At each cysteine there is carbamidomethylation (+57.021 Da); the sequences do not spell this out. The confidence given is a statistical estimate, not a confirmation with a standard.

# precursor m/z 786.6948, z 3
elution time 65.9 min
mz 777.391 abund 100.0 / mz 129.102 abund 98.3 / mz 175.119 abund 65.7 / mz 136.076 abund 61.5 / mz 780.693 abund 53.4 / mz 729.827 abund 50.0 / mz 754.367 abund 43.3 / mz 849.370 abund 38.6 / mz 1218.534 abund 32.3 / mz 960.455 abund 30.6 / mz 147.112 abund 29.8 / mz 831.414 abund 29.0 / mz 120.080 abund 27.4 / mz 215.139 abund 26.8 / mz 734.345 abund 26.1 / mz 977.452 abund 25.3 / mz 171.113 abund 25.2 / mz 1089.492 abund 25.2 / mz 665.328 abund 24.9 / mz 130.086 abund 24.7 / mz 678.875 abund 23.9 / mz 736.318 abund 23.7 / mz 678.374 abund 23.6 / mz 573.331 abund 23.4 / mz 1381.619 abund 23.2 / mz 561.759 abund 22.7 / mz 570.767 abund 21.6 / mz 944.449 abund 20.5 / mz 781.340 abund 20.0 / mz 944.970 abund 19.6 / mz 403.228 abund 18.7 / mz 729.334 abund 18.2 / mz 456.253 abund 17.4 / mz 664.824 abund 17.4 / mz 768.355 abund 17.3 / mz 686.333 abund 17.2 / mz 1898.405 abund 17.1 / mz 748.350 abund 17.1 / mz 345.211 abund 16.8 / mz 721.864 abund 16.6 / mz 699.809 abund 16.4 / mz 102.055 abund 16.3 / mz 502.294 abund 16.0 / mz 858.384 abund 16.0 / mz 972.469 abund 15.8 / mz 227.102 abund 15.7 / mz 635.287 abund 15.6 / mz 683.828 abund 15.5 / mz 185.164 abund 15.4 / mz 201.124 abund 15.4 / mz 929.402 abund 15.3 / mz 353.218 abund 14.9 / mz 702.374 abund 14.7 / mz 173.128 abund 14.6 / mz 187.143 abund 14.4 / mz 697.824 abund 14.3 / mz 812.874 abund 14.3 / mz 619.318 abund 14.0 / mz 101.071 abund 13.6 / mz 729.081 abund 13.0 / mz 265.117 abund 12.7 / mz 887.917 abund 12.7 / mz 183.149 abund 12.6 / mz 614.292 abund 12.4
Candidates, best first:
1) DRLAYDDKYEEEEEAVVER: confident, 99%
Modifications: none; Chemical formula: C100H152N26O40; Theoretical neutral mass: 2357.0659 Da; Mass error: -1.4 ppm; Matched intensity: 40%; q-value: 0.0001; Neutral mass: 2357.063 Da
Fragment ions: 175.119 [y1]; 403.228 [y3]; 502.294 [y4]; 573.331 [y5]; 702.374 [y6]; 831.414 [y7]; 960.455 [y8]; 1089.492 [y9]; 1218.534 [y10]; 1381.619 [y11]; 812.874 [y13^2]; 748.350 [y18^3]; 456.253 [b4]; 619.318 [b5]; 734.345 [b6]; 849.370 [b7]; 977.452 [b8]; 570.767 [b9^2]; 635.287 [b10^2]; 699.809 [b11^2]; 561.759 [b9-H2O^2]; 780.693 [precursor-H2O^3]; 102.055 [E immonium]; 136.076 [Y immonium]

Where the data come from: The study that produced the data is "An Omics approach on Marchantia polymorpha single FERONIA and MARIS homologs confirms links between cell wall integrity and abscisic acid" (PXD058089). The sample originates from Marchantia polymorpha. Conditions of this sample: run type: fraction series; material: thallus with rhizoids; pooled conditions: Tak-1, Tak-2, Mpfer-1, Mpmri-1; extract: strong cation exchange fractionation; fraction: SCX fraction 7. The digest was prepared with trypsin. MS2 spectra: HCD, acquired on Q Exactive Plus.